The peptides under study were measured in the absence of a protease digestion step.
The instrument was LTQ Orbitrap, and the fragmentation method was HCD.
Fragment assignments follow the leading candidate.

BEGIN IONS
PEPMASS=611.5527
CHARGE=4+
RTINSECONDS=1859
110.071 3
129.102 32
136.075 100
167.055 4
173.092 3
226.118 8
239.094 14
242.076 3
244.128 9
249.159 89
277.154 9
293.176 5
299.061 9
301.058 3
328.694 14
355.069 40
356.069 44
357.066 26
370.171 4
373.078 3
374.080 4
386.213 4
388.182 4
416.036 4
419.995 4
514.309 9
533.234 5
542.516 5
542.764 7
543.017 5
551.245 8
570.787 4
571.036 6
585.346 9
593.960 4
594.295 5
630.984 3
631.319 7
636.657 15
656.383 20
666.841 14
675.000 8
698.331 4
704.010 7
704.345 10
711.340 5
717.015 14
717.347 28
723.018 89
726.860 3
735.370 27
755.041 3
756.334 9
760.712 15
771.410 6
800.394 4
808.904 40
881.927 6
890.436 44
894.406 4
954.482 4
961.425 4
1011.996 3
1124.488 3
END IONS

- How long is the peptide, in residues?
  Number of residues: 22.

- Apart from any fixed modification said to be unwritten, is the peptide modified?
  No, none.

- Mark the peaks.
  173.092 -> y2 +PG | 386.213 -> y4 +RG | 514.309 -> y5 +K | 585.346 -> y6 +A | 293.176 -> y6^2 | 656.383 -> y7 +A | 328.694 -> y7^2 | 771.410 -> y8 +D | 631.319 -> y12^2 | 666.841 -> y13^2 +A | 735.370 -> y14^2 +H | 808.904 -> y15^2 +F | 890.436 -> y16^2 +Y | 593.960 -> y16^3 | 954.482 -> y17^2 +K | 636.657 -> y17^3 | 1011.996 -> y18^2 +D | 675.000 -> y18^3 | 704.010 -> y19^3 +S | 723.018 -> y20^3 +G | 542.516 -> y20^4 | 760.712 -> y21^3 +I | 570.787 -> y21^4 | 277.154 -> b2 +YI | 894.406 -> b15^2 | 726.860 -> y14-NH3^2 | 800.394 -> y15-NH3^2 | 881.927 -> y16-NH3^2 | 249.159 -> a2 | 244.128 -> int. DK | 388.182 -> int. GSDK | 110.071 -> imm. H | 136.075 -> imm. Y | 542.764 -> y20^4+i | 543.017 -> y20^4+2i | 571.036 -> y21^4+i | 594.295 -> y16^3+i | 704.345 -> y19^3+i

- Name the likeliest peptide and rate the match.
  YIGSDKYFHARGNYDAAKRGPG (confidence 99%)